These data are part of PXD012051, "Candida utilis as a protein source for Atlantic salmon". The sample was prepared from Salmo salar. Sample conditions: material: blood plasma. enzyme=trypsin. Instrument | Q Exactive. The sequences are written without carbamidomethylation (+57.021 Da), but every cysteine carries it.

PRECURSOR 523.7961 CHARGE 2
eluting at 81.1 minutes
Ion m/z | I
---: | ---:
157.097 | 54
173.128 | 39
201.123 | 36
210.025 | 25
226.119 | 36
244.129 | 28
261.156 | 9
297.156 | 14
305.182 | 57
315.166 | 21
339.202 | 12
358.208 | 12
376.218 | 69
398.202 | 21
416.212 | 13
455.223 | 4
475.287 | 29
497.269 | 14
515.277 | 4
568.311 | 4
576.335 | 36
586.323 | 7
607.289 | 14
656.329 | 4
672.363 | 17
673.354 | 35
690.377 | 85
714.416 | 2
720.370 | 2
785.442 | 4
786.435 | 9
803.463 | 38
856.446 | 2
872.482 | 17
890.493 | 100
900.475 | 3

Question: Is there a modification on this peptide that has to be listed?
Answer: Yes, this peptide carries carbamylation on the N-terminus.

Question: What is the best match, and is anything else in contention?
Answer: (carb)-ISLNTVASAK
Confidence: 90%

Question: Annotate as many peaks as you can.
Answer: b1+ (157.097), y2-NH3+ (201.123), b2-H2O+ (226.119), b2+ (244.129), SLN-H2O internal (297.156), y3+ (305.182), SLN internal (315.166), b3-H2O+ (339.202), y4-H2O+ (358.208), y4+ (376.218), SLNT internal (416.212), y5+ (475.287), precursor-NH3++ (515.277), y6+ (576.335), y7-H2O+ (672.363), y7-NH3+ (673.354), y7+ (690.377), y8-NH3+ (786.435), y8+ (803.463), y9-H2O+ (872.482), y9+ (890.493), b9+ (900.475)

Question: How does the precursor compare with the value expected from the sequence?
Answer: That is an error of +0.8 ppm, since the calculated m/z is 523.7957.

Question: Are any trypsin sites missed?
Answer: None present.

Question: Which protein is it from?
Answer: Complement C3 (LOC106595495, A0A1S3QRL5), residues 421 to 430; the same sequence is also encoded elsewhere (other genes: 2).

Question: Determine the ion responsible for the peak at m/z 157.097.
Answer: m/z 157.097 corresponds to b1+, i.e. the first residue (I), charge 1+.